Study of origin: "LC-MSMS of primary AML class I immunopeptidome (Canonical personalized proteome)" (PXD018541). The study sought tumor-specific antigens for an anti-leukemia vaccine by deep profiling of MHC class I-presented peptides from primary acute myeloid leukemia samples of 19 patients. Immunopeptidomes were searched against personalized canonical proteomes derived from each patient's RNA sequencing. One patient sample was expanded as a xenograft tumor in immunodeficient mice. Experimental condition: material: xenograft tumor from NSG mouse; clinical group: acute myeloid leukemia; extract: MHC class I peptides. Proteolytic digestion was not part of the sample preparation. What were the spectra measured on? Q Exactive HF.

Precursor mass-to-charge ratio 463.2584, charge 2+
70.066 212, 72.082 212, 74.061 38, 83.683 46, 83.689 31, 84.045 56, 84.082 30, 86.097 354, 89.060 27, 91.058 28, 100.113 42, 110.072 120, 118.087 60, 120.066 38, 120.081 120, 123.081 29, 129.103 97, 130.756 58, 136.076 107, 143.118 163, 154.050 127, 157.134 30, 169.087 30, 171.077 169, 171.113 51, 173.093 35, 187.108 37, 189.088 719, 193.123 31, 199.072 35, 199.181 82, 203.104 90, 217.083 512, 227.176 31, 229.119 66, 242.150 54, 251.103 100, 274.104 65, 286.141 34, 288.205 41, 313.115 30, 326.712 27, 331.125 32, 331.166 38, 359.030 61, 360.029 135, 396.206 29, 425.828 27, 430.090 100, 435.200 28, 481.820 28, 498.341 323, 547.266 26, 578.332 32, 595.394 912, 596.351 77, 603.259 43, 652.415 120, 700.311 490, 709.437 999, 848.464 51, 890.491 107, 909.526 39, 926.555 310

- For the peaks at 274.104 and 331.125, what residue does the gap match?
  A residue mass of 57.021, that of glycine (G), matches the observed gap of 57.021.

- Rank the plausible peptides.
  SEGGPPLRI 0.99

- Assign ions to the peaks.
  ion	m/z
y2	288.205
y4	498.341
y5	595.394
y6	652.415
y6^2+	326.712
y7	709.437
b2	217.083
b3	274.104
b4	331.125
b2-H2O	199.072
b4-H2O	313.115
a2	189.088
Imm-P	70.066
Imm-E-H2O	84.045
Imm-L/I	86.097